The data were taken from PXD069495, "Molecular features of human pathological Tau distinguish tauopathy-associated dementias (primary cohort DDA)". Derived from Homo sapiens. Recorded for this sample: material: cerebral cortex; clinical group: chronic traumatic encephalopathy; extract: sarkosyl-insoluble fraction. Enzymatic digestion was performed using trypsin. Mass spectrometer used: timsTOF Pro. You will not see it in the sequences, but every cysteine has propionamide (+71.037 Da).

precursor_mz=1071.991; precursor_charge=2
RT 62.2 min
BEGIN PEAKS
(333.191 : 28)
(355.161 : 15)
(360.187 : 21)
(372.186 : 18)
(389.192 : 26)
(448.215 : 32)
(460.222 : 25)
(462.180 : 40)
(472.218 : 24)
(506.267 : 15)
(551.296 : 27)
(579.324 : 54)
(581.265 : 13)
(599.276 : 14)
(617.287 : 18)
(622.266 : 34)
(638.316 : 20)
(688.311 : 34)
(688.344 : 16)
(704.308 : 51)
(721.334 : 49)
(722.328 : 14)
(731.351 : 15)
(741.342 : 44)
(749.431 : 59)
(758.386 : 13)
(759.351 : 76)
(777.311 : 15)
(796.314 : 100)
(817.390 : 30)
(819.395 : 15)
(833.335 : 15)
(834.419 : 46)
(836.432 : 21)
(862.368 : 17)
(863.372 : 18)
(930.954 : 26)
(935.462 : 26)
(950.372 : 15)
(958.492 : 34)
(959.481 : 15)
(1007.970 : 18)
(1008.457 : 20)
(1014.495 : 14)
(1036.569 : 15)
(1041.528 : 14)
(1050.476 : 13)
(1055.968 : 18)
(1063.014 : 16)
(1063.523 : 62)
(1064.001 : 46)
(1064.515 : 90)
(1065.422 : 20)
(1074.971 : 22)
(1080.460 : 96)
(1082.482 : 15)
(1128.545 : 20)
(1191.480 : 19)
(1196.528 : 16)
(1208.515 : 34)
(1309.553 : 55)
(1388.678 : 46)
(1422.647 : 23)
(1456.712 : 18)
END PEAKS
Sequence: GALM(ox)ANFLTQGQVCCN(deam)GTR (secure, 98%)
Molecular formula: C87H143N27O30S3
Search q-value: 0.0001
Source protein: 4-trimethylaminobutyraldehyde dehydrogenase (ALDH9A1, P49189)
Position in protein: 275-293
Precursor neutral mass: 2141.967 Da
Residues whose order the peaks leave open: G1-A2, L3-M4, N6-F7, G11-V13, G17-R19
Peaks accounted for:
m/z 333.191: y3
m/z 448.215: y4
m/z 622.266: y5
m/z 796.314: y6
m/z 1080.460: y9
m/z 1208.515: y10
m/z 1309.553: y11
m/z 1422.647: y12
m/z 1007.970: y17²⁺
m/z 389.192: b4
m/z 460.222: b5
m/z 721.334: b7
m/z 834.419: b8
m/z 935.462: b9
m/z 1063.523: b10
m/z 1191.480: y10-NH3
m/z 704.308: b7-NH3
m/z 817.390: b8-NH3